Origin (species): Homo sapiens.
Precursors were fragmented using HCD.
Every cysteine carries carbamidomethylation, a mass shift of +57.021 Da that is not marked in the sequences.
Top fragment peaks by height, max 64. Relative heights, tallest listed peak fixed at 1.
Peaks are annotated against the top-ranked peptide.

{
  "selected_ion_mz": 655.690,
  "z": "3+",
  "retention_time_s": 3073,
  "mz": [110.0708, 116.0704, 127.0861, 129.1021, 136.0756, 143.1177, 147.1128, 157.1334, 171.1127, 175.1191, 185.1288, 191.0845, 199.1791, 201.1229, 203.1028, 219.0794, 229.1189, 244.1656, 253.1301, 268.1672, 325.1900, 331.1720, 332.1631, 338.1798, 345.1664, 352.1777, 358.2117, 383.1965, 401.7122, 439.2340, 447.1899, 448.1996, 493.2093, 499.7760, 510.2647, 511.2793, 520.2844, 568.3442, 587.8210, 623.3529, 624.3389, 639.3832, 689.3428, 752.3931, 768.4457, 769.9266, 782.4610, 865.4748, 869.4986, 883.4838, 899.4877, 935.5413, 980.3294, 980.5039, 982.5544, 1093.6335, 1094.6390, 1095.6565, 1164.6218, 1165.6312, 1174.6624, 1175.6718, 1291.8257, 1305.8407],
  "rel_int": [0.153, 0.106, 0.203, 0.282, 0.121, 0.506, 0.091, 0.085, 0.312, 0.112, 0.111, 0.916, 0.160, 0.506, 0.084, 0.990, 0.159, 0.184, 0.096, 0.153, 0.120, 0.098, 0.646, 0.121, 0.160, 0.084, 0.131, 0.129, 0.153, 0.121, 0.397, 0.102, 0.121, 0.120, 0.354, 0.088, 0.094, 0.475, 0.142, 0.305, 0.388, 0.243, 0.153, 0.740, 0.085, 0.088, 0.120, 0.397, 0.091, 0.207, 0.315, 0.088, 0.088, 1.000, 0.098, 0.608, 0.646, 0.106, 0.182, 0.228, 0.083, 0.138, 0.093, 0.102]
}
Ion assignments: y1 = 175.1191, y2 = 338.1798, y3 = 439.2340, y4 = 510.2647, y5 = 623.3529, y6 = 752.3931, y7 = 865.4748, y8 = 980.5039, y10 = 1164.6218, internal LMS = 332.1631, imm(Y) = 136.0756, y10 isotope = 1165.6312
Likeliest peptide: ELMSVKLALDIEIATYR
Assignment confidence: strong
Other contenders: -
PTMs: none
Bond coverage: 9 of 16
Observed mass: 1964.048 Da
Residues whose order the peaks leave open: E1-L7, A8-L9